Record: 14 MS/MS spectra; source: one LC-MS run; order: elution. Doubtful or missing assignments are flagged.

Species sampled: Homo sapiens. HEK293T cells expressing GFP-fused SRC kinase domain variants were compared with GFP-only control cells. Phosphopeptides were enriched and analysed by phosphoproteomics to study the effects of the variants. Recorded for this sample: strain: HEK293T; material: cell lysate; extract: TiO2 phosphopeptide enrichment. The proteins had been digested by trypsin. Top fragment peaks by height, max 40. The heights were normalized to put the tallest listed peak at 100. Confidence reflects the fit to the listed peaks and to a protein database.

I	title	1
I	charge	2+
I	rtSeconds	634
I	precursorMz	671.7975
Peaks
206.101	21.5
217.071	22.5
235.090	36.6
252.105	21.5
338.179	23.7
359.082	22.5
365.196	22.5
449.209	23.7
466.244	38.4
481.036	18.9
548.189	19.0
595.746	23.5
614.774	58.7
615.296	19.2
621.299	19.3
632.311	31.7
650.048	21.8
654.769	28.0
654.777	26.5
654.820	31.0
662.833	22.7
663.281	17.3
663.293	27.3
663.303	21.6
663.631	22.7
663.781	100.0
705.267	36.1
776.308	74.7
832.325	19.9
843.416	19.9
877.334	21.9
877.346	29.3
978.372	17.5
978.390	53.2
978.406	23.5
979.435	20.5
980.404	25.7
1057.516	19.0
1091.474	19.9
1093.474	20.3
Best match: NHLTTASNY[Phospho]NK, secure, 99%
Interpreted peaks:
y5	705.267
y6	776.308
y7	877.346
y8	978.390
y9	1091.474
y10^2	614.774
b2	252.105
b3	365.196
b4	466.244
b4-NH3	449.209
b6-NH3	621.299
parent-NH3^2	663.281

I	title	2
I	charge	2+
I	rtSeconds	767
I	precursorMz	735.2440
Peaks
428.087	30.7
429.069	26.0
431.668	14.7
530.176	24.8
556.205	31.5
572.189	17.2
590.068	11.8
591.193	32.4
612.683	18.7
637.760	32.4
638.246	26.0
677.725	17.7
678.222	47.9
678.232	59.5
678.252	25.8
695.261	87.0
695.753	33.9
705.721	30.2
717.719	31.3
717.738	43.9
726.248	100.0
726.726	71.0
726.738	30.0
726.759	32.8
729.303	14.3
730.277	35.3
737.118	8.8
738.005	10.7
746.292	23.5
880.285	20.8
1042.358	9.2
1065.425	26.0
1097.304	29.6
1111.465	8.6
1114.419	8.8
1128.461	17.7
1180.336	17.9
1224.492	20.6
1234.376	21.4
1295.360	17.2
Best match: DSY[Phospho]YDRGY[Phospho]DR, probable, 90%; else DSYY[Phospho]DRGY[Phospho]DR, outside chance, 5%
Interpreted peaks for the first candidate:
y5	746.292
y9^2	677.725
b6	880.285
b8	1180.336
b9	1295.360
y4-H2O	572.189
b3-H2O	428.087
parent-NH3^2	726.726
internal-Y[Phospho]YDR	678.222

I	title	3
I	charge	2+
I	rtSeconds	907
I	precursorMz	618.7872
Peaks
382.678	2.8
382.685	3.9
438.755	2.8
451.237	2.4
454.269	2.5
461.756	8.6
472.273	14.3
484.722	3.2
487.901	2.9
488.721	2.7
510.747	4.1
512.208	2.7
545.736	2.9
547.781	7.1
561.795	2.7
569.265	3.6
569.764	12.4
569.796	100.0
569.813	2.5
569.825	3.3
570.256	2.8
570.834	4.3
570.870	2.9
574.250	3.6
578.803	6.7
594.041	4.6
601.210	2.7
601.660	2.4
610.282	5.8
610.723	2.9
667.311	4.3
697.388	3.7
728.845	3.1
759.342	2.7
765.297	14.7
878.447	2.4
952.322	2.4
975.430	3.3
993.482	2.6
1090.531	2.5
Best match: TDS[Phospho]RPQPLDK, secure, 99%
Interpreted peaks:
y4	472.273
y6	697.388
y8^2	510.747
b6	765.297
b8	975.430
b9^2	545.736
y4-H2O	454.269
y8-H3PO4^2	461.756
b6-H3PO4	667.311
b7-H3PO4^2	382.685
parent-H3PO4^2	569.796
parent-NH3^2	610.282

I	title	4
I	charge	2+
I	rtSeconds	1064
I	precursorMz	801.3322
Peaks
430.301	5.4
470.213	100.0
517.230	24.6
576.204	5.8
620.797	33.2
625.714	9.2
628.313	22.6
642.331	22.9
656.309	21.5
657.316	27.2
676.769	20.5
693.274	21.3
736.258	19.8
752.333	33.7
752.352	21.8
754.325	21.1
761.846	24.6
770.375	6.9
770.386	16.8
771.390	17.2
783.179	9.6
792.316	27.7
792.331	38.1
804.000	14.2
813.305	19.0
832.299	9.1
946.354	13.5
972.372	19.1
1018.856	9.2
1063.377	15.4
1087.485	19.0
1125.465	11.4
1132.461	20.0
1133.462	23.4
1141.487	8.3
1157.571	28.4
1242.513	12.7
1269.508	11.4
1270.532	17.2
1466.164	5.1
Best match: FANHSVNPNC[Carbamidomethyl]Y[Phospho]AK, probable, 90%
Interpreted peaks:
y6	832.299
y7	946.354
y9	1132.461
y10	1269.508
b4	470.213
b6	656.309
b10	1141.487
parent-H3PO4^2	752.352
parent-H2O^2	792.331
y9 M+1	1133.462

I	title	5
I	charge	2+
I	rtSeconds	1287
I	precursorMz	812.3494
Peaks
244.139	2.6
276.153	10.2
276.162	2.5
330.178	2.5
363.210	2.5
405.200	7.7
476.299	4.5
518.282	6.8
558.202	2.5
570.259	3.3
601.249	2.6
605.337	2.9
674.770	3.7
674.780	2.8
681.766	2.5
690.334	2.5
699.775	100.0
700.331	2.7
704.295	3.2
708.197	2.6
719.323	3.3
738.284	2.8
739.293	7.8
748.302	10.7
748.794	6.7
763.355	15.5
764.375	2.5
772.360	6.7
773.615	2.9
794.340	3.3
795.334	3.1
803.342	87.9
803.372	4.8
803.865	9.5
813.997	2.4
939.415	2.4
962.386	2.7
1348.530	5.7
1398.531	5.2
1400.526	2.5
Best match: KPHIY[Phospho]Y[Phospho]GSLEEK, favoured, 80%; else KPHIY[Phospho]YGS[Phospho]LEEK, outside chance, 15%
Interpreted peaks for the first candidate:
y2	276.153
y3	405.200
y4	518.282
y10	1398.531
y10^2	699.775
y11^2	748.302
b3	363.210
b4	476.299
b5	719.323
b10	1348.530
b10^2	674.770
b11^2	739.293
b9-H2O^2	601.249
parent-H3PO4^2	763.355
parent-H2O^2	803.342

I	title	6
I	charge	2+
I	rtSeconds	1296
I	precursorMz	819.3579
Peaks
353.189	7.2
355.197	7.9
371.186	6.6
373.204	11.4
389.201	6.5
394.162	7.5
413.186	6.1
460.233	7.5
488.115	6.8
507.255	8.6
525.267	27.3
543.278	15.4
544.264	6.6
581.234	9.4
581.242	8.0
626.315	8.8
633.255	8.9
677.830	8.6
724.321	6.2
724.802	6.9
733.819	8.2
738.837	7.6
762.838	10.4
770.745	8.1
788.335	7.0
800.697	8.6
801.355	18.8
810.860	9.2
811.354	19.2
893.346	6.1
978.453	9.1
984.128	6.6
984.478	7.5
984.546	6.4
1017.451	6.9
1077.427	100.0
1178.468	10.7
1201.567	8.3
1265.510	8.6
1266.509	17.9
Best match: ATSISTPSDSY[Phospho]SSVR, probable, 85%
Interpreted peaks:
y7	893.346
y9	1077.427
y10	1178.468
y11	1265.510
y11^2	633.255
b4	373.204
b5	460.233
y10-NH3^2	581.234
y13-H2O^2	724.321
y13-NH3^2	724.802
b4-H2O	355.197
b6-H2O	543.278
internal-TSIS	389.201

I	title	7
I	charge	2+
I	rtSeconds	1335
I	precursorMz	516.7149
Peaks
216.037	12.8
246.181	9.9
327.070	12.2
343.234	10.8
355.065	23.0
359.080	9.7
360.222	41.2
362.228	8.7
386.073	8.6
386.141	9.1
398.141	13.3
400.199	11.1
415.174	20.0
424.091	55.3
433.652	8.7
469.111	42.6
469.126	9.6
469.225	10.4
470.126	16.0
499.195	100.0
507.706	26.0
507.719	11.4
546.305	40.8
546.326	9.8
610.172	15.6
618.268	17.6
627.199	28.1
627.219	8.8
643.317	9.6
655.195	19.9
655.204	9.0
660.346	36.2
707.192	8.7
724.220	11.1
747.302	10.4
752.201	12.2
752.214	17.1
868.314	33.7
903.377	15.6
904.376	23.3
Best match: EY[Phospho]NWNVK, secure, 99%
Interpreted peaks:
y2	246.181
y3	360.222
y4	546.305
y5	660.346
y6	903.377
y5-NH3	643.317
b2-H2O	355.065
b3-H2O	469.111
b4-H2O	655.195
parent-H2O^2	507.706
internal-WNV	400.199
internal-NWN	415.174

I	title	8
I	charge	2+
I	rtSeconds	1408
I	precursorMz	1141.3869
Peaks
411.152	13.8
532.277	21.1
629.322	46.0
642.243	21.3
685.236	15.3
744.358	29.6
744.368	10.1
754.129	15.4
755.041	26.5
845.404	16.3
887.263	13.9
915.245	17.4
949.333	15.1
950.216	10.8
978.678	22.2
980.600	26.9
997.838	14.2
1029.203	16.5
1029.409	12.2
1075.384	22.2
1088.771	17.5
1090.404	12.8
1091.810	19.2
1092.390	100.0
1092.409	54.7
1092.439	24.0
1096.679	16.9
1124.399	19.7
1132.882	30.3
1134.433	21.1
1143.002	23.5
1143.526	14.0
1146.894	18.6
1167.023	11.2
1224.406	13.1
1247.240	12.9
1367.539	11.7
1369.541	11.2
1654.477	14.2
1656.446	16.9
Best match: TWDDDS[Phospho]DPES[Phospho]ETDPDAQAK, favoured, 75%; else T[Phospho]WDDDSDPES[Phospho]ETDPDAQAK, outside chance, 15%
Interpreted peaks for the first candidate:
y5	532.277
y6	629.322
y7	744.358
y8	845.404
y12	1367.539
y17^2	997.838
b7	915.245
y10-NH3	1124.399
parent-H3PO4^2	1092.409
parent-NH3^2	1132.882

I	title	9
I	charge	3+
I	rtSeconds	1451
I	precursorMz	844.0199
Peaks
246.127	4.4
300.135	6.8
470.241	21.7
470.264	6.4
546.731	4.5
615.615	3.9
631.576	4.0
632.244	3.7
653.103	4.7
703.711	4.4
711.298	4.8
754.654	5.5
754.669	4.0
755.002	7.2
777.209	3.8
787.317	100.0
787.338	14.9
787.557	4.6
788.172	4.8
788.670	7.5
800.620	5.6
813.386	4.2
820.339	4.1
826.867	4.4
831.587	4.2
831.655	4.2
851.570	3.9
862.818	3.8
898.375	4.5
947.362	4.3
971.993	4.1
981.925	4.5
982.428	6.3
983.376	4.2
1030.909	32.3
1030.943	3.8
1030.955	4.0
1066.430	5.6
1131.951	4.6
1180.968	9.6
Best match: AVPMAPAPAS[Phospho]PGSSNDSSARS[Phospho]QER, outside chance, 10%; else AVPMAPAPAS[Phospho]PGSSNDSS[Phospho]ARSQER, outside chance, 5%; else AVPMAPAPAS[Phospho]PGSSNDS[Phospho]SARSQER, outside chance, 5%; else AVPMAPAPAS[Phospho]PGSS[Phospho]NDSSARSQER, outside chance, 5%
Interpreted peaks for the first candidate:
y15^2	862.818
y19^2	1030.909
y20^2	1066.430
y21^2	1131.951
y22^3	787.317
y23^3	820.339
b5	470.241
y19-H3PO4^2	981.925
y19-H3PO4^2 M+1	982.428

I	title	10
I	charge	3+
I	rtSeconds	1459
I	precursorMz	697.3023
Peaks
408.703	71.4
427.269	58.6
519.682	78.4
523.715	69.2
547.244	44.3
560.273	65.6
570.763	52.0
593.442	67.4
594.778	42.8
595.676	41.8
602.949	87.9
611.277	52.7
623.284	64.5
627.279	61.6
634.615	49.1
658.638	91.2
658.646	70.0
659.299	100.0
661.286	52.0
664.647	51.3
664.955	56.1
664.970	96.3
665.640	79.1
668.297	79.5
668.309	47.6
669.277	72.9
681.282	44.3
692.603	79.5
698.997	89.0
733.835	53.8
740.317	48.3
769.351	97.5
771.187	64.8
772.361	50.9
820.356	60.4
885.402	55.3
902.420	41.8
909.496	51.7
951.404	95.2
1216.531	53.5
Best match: STPSHGS[Phospho]VSSLNSTGSLS[Phospho]PK, outside chance, 15%; else STPSHGSVS[Phospho]SLNSTGSLS[Phospho]PK, outside chance, 15%; else STPSHGSVSS[Phospho]LNSTGSLS[Phospho]PK, outside chance, 15%
Interpreted peaks for the first candidate:
y5	611.277
y6	668.297
y7	769.351
y18^2	951.404
b13^2	661.286
b15^2	740.317
y18-H3PO4^2	902.420
parent-H3PO4^3	664.647

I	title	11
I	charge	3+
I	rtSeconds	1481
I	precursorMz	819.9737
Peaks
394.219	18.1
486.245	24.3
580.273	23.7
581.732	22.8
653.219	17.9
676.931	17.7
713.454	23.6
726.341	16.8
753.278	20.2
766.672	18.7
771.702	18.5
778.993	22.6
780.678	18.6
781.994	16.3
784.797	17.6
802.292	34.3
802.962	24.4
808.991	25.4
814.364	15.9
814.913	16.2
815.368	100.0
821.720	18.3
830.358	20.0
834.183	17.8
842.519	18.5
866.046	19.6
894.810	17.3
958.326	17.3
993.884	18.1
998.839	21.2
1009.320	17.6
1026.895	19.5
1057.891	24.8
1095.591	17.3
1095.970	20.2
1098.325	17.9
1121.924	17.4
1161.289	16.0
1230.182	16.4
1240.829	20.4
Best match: SQESGY[Phospho]YDRMDY[Phospho]EDDRLR, outside chance, 10%; else SQESGYY[Phospho]DRMDY[Phospho]EDDRLR, outside chance, 10%; else SQESGY[Phospho]Y[Phospho]DRMDYEDDRLR, outside chance, 10%; else S[Phospho]QESGYYDRMDY[Phospho]EDDRLR, outside chance, 5%
Interpreted peaks for the first candidate:
y16^2	1121.924

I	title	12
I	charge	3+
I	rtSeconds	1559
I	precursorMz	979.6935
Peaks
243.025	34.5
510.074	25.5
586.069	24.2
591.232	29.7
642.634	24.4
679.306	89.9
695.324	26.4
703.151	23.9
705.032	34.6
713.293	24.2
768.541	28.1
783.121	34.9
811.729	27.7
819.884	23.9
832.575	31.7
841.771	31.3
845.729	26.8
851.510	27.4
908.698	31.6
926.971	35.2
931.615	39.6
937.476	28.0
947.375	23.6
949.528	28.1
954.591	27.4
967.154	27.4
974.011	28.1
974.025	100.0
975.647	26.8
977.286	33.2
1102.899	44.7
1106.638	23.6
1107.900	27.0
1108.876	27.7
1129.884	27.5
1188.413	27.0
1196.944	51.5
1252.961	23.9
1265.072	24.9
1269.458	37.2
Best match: DTSENADGQSDENKDDY[Phospho]T[Phospho]IPDEYR, uncertain, 45%; else DTSENADGQS[Phospho]DENKDDY[Phospho]TIPDEYR, outside chance, 10%
Interpreted peaks for the first candidate:
y5	679.306
y17^2	1102.899
y20^2	1252.961
b19^2	1129.884
parent-NH3^3	974.011

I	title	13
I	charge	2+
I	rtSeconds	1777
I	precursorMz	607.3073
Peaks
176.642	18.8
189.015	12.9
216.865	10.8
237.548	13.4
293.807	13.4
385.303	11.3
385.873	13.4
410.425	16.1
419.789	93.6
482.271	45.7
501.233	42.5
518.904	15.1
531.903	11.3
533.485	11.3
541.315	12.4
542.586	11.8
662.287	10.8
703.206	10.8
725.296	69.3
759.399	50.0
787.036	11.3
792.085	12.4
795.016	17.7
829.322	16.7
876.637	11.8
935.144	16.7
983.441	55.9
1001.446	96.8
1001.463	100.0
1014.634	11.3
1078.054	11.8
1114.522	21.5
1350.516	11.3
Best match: VLYLY[Phospho]PTHK, probable, 95%
Interpreted peaks:
y4	482.271
y5	725.296
y7	1001.446
y7^2	501.233
y8	1114.522
y7-H2O	983.441

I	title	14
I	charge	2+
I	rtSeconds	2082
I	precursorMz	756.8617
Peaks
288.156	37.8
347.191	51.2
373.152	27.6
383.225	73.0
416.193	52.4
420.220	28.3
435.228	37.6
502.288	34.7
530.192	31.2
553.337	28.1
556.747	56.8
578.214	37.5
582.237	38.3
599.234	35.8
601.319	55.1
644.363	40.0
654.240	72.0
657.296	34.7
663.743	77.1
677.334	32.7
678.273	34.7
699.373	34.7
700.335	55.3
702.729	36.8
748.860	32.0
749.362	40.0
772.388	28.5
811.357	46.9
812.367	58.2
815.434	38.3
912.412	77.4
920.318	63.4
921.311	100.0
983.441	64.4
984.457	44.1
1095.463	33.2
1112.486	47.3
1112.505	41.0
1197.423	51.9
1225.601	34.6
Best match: SLSLEATS[Phospho]PLSAEK, secure, 98%
Interpreted peaks:
y3	347.191
y6	644.363
y7	811.357
y8	912.412
y9	983.441
y10	1112.486
y10^2	556.747
b3	288.156
b6	601.319
y10-NH3	1095.463
b4-H2O	383.225